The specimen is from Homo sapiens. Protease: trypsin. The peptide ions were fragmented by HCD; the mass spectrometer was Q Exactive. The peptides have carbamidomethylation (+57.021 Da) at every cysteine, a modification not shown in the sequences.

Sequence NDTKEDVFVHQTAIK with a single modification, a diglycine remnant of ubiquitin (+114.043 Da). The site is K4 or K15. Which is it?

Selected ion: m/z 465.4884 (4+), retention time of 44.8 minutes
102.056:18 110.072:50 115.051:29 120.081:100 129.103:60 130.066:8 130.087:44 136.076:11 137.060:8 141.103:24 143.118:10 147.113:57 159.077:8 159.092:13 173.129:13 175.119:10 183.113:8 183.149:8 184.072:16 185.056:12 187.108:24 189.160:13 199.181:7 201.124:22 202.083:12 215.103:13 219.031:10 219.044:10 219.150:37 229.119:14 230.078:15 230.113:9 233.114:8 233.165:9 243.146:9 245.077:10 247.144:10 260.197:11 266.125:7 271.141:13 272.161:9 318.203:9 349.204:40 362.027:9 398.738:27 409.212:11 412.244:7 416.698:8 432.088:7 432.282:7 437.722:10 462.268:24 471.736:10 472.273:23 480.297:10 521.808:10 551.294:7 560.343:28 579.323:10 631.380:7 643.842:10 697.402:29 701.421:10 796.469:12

So it is K4: NDTK(gg)EDVFVHQTAIK. The signal assigned to y1 at 147.113, y6++ at 349.204 and y6 at 697.402 is compatible with K4 and not with K15.

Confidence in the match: high
Labelled peaks: immonium E at 102.056 | immonium H at 110.072 | immonium F at 120.081 | y1-H2O at 129.103 | y1-NH3 at 130.087 | y1 at 147.113 | int. DV-CO at 187.108 | a2 at 202.083 | int. DV at 215.103 | int. VF-CO at 219.150 | b2 at 230.078 | int. QT at 230.113 | int. ED at 245.077 | int. VF at 247.144 | y2 at 260.197 | int. HQ at 266.125 | y5-NH3++ at 272.161 | y6++ at 349.204 | y7++ at 398.738 | y4 at 432.282 | y8++ at 472.273 | y9++ at 521.808 | y5 at 560.343 | y10++ at 579.323 | y11++ at 643.842 | y6 at 697.402 | y7 at 796.469